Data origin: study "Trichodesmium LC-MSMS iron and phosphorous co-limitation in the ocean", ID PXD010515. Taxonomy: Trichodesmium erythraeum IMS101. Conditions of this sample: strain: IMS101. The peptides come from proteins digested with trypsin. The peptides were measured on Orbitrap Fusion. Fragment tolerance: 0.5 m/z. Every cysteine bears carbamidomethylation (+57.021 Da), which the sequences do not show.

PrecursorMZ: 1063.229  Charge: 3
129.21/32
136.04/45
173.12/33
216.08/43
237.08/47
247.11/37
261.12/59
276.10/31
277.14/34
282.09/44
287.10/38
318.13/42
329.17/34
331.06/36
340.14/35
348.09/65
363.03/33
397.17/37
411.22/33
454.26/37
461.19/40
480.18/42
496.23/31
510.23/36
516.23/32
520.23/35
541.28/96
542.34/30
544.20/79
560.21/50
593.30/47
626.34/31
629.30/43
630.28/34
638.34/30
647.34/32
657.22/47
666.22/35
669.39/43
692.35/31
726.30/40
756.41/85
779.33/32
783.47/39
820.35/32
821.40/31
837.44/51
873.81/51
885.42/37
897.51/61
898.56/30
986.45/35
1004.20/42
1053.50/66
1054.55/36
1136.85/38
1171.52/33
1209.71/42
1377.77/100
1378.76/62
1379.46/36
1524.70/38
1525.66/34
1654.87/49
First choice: YTADSQLPVAEM(ox)IVEFPNLGVNNKPALLK (90%)
Share of listed intensity explained: 30%
Cleavages seen: 9 of 28
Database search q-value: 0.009
Fragment assignments:
y5+	541.28
y6+	669.39
y7+	783.47
y8+	897.51
y10+	1053.50
y13+	1377.77
y14+	1524.70
b6+	666.22
b7+	779.33
a2+	237.08
a6+	638.34
imm. Y	136.04
y5+ M+1	542.34
y8+ M+1	898.56
y10+ M+1	1054.55
y13+ M+1	1378.76
y14+ M+1	1525.66